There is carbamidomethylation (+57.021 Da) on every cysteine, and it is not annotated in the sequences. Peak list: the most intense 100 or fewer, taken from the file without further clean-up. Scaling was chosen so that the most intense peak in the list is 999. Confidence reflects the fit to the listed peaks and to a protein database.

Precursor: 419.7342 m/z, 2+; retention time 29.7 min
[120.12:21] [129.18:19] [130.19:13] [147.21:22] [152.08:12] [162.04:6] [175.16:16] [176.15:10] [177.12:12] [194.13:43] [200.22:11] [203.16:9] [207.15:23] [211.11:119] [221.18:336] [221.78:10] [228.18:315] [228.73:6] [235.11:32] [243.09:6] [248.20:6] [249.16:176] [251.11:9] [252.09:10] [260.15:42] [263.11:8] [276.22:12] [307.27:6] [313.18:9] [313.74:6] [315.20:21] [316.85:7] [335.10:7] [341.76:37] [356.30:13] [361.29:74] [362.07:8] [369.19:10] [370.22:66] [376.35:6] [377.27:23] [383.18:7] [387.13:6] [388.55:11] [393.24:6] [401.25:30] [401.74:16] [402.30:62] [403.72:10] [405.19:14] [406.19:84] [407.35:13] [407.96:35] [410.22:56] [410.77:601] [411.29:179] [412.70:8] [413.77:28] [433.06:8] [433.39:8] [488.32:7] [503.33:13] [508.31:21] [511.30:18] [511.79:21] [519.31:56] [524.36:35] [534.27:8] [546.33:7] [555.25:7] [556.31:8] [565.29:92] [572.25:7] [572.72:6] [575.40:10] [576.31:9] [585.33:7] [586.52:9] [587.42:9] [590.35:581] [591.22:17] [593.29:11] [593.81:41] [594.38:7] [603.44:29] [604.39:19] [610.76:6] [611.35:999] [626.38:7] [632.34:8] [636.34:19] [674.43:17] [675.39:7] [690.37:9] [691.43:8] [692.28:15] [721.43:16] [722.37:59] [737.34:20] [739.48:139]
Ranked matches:
#1 VQSYTLK, probability 99%
Formula: C38H63N9O12
Monoisotopic mass: 837.4596 Da
Bonds covered: 6 of 6
Protein match: Fibronectin type-III domain-containing protein (AB1Y20_008477, A0AB34ITZ6)
Residues the ladder does not order: none
Marked peaks: 147.21 (y1), 260.15 (y2), 361.29 (y3), 524.36 (y4), 611.35 (y5), 739.48 (y6), 370.22 (y6 2+), 228.18 (b2), 315.20 (b3), 722.37 (y6-NH3), 211.11 (b2-NH3), 410.77 (precursor-H2O 2+)

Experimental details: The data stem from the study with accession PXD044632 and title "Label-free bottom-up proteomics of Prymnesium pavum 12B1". The sample under study is from Prymnesium parvum. Proteins were subjected to digestion with trypsin. MS/MS on Orbitrap Fusion, fragmentation by CID. The fragment scans are low resolution (about ±0.5 m/z).